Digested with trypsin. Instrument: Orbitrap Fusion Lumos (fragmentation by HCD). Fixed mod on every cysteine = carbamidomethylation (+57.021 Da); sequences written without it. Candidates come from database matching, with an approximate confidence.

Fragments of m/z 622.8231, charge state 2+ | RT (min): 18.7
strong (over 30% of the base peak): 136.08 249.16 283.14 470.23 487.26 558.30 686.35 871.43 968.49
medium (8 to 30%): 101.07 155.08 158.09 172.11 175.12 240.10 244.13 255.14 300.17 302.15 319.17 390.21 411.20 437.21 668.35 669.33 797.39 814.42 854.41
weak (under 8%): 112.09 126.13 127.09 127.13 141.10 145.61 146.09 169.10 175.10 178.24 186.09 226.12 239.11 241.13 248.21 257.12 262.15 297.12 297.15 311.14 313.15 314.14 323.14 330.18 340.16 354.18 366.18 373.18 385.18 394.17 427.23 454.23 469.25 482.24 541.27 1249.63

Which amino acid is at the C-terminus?
The residue is arginine (R).

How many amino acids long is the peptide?
12 residues.

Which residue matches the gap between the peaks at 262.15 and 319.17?
A gap of 57.02 fits glycine (G), residue mass 57.02.

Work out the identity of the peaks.
y1: 175.12
y2: 262.15
y3: 319.17
y4: 390.21
y5: 487.26
y6: 558.30
y7: 686.35
y8: 814.42
y9: 871.43
y10: 968.49
y1-NH3: 158.09
y3-NH3: 302.15
y4-NH3: 373.18
y5-H2O: 469.25
y5-NH3: 470.23
y7-H2O: 668.35
y8-NH3: 797.39
y9-NH3: 854.41
b5-H2O: 541.27
b6-H2O: 669.33
a2: 249.16
internal-PG-CO: 127.09
internal-AP-CO: 141.10
internal-PG: 155.08
internal-AP: 169.10
internal-GQ: 186.09
internal-PAG: 226.12
internal-QQ: 257.12
internal-PGQ: 283.14
internal-QAP: 297.15
internal-PAGS: 313.15
internal-GQQ: 314.14
internal-GQQA: 385.18
internal-PGQQ: 411.20
imm. Q: 101.07
imm. R-NH3: 112.09
imm. Y: 136.08

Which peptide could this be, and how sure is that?
1. YLPGQQAPAGSR (99%)